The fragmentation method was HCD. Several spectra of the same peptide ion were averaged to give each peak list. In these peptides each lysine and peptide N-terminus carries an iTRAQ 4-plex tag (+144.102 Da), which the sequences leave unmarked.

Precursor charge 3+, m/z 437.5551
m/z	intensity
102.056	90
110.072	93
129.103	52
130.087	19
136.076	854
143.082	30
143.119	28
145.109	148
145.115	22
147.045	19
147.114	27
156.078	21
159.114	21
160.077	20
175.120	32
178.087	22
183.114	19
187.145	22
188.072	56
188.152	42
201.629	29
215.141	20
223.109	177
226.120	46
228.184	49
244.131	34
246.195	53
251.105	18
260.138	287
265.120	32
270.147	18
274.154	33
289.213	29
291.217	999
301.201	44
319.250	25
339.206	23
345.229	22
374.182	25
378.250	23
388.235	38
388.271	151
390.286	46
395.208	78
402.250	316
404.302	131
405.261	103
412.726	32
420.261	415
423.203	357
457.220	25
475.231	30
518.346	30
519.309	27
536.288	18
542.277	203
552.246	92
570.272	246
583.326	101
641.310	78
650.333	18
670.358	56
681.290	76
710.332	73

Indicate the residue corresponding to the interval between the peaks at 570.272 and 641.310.
Observed difference: 71.038. Matching residue: alanine (A). Residue mass: 71.037.

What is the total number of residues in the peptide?
Residues: 8.

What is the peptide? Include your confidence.
DYFASYEK, probability 0.99

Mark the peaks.
y1 = 291.217, imm(Y) = 136.076, y2 = 420.261, b2 = 423.203, y2-H2O = 402.250, b1 = 260.138, b3 = 570.272, a3 = 542.277, int(SY-CO) = 223.109, intact tag = 145.109, y3 = 583.326, imm(E) = 102.056, b4 = 641.310, a2 = 395.208, b5-H2O = 710.332, y4 = 670.358, y2-H2O++ = 201.629, int(SY) = 251.105

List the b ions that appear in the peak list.
b1, b2, b3 and b4.

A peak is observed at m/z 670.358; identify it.
Peak m/z 670.358 -> y4: the last 4 residues (SYEK), charge 1+.

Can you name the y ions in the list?
y1, y2, y3 and y4.